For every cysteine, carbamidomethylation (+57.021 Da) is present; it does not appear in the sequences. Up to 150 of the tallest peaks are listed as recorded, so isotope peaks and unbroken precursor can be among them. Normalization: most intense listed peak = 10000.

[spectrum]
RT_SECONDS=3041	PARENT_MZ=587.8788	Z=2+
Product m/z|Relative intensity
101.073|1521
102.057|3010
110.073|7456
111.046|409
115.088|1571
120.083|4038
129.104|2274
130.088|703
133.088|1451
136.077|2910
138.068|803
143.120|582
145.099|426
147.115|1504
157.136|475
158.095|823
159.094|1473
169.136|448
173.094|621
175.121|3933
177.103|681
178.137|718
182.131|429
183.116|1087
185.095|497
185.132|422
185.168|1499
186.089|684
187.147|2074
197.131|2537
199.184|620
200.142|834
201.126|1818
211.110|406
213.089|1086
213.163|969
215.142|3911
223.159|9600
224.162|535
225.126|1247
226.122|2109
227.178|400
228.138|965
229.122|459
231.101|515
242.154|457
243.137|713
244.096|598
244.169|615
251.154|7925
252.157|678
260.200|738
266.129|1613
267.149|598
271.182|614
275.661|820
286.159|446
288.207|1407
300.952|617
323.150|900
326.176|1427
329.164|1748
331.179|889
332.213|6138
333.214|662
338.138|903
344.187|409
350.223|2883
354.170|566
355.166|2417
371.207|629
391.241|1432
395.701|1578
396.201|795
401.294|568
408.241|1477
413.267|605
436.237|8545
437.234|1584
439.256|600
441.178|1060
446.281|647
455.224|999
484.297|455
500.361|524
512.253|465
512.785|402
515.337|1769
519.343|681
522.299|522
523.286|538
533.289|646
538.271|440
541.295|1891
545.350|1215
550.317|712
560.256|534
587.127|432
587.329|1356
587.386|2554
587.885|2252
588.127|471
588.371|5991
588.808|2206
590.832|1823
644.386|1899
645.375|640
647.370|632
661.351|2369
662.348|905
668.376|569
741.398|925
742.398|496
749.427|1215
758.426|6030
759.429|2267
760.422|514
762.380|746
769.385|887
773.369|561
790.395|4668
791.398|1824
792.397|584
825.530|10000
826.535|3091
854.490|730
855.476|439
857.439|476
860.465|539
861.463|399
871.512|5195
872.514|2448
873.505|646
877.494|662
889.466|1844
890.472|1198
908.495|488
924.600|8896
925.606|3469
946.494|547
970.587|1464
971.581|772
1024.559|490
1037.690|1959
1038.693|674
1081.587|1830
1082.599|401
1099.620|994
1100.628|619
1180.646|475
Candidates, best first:
* HIVPVELIVR - good, 95%
Molecular formula: C55H95N15O13; Share of listed intensity explained: 32%; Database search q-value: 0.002; Precursor neutral mass: 1173.743 Da; Residues the ladder does not order: P4-E6, L7-V9
What each peak is: 102.057: immonium E, 110.073: immonium H, 158.095: y1-17, 175.121: y1, 223.159: a2, 224.162: a2 iso1, 251.154: b2, 252.157: b2 iso1, 326.176: PVE internal, 332.213: b3-18, 333.214: b3-18 iso1, 350.223: b3, 413.267: y7^2, 500.361: y4, 519.343: y9^2, 825.530: y7, 826.535: y7 iso1, 924.600: y8, 925.606: y8 iso1, 1037.690: y9, 1038.693: y9 iso1
Likely also present: HQGLPQEVLNENLLR/3 at m/z 587.33, with 266.129: b2, 288.207: y2, 323.150: b3, 401.294: y3, 436.237: b4, 515.337: y4, 533.289: b5, 644.386: y5, 661.351: b6, 758.426: y6, 790.395: b7, 871.512: y7, 889.466: b8, 970.587: y8, 1099.620: y9

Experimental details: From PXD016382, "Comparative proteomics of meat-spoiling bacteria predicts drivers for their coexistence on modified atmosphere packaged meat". The sample: material: bacterial cells; medium: meat simulation medium; time: exponential growth phase. Proteins were cut into peptides with trypsin. MS2 spectra: HCD, acquired on Q Exactive HF-X.